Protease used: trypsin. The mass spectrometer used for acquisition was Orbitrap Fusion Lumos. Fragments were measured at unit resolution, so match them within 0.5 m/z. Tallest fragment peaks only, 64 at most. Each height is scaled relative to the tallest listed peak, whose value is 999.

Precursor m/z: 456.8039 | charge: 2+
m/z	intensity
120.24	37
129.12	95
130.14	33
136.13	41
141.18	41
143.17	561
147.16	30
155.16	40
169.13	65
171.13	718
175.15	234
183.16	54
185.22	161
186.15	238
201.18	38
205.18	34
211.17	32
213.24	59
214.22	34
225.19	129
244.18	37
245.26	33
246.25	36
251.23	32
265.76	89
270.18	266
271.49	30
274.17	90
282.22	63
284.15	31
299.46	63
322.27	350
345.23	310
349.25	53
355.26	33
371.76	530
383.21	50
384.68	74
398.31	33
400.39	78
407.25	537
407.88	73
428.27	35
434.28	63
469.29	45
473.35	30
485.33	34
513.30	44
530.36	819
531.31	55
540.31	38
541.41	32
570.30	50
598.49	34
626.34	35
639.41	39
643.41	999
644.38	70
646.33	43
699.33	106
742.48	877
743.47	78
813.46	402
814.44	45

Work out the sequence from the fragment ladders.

The 2+ precursor ion, m/z 456.8039, has neutral mass 911.593 Da.

y ions, from the C-terminus, starting at water plus a proton (19.018):
y1 175.15: +156.13 = R
y2 274.17: +99.02 = V
y3 345.23: +71.06 = A
y4 530.36: +185.13 = K(+57.02)
y5 643.41: +113.05 = L/I
y6 742.48: +99.07 = V
y7 813.46: +70.98 = A
From the final y ion to the whole peptide (MH+): 99.14 = V

b ions read from the N-terminal end; the starting point is a proton (1.007):
b2 171.13: +170.12 = maybe A + V, or G + L/I; order not shown
b3 270.18: +99.05 = V
b4 383.21: +113.03 = L/I
b6 639.41: +256.20 = possibly K/Q + K/Q
Beyond the last b ion, up to the whole peptide (MH+, less water): 255.18 = maybe R + V; order not shown

The matched peptide reads VAVIK[+57.0215]AVR and has a calculated mass of 911.592 Da. Caveat: nothing in these steps tells L from I.

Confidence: fairly confident
Peak identities: y1 +R at 175.15, y2 +V at 274.17, y3 +A at 345.23, y4 +K[+57.0215] at 530.36, y4^2 at 265.76, y5 +I at 643.41, y5^2 at 322.27, y6 +V at 742.48, y6^2 at 371.76, y7 +A at 813.46, y7^2 at 407.25, b2 +VA at 171.13, b3 +V at 270.18, b4 +I at 383.21, b6 +K[+57.0215]A at 639.41, y4-17 at 513.30, a2 at 143.17, a4 at 355.26, y4 iso1 at 531.31, y5 iso1 at 644.38, y6 iso1 at 743.47, y7 iso1 at 814.44